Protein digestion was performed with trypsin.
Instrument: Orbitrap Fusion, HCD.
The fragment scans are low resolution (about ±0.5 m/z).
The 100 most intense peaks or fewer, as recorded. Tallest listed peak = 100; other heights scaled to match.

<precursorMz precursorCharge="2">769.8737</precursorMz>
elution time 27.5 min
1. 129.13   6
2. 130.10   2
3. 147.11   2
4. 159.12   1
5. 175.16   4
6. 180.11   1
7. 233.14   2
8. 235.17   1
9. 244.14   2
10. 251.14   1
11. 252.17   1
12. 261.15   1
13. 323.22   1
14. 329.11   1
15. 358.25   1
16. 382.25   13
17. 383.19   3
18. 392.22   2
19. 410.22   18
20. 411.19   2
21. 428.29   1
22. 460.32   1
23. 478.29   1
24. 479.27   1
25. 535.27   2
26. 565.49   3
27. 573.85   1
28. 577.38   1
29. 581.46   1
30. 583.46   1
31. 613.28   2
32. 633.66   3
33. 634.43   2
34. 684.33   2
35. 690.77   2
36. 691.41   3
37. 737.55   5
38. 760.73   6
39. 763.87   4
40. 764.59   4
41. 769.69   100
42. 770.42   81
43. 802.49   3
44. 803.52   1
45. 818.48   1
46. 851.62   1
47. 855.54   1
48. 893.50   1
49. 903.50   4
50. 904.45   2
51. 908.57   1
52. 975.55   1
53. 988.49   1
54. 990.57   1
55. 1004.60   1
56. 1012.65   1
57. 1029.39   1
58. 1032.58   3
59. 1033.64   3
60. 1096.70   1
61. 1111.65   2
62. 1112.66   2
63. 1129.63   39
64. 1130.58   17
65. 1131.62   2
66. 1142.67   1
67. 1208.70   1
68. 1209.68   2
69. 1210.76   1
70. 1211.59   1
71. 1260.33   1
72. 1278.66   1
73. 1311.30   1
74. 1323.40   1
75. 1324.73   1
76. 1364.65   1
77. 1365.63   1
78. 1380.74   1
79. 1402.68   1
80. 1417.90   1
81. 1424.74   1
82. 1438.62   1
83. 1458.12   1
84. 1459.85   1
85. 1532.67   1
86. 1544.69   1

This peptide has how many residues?
A total of 16 residues.

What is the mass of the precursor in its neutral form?
1537.733 Da. Working: subtract the proton mass 1.00728 from the m/z, then multiply by 2.

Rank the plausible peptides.
SAGGHPETGPLGSLCR (confidence 99%)

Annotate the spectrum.
b2 = 159.12, y1 = 175.16, y2-NH3 = 261.15, a5 = 382.25, b5-H2O = 392.22, b5 = 410.22, b5 M+1 = 411.19, y4-H2O = 460.32, y4 = 478.29, y5 = 535.27, y11++ = 565.49, b8 = 737.55, prec-H2O++ = 760.73, y8 = 802.49, y8 M+1 = 803.52, y9 = 903.50, y9 M+1 = 904.45, b11 = 1004.60, y10 = 1032.58, y11-H2O = 1111.65, y11 = 1129.63, b15 = 1364.65, b15 M+1 = 1365.63

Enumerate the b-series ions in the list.
b2, b5, b8, b11 and b15.

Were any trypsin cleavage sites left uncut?
The peptide contains none.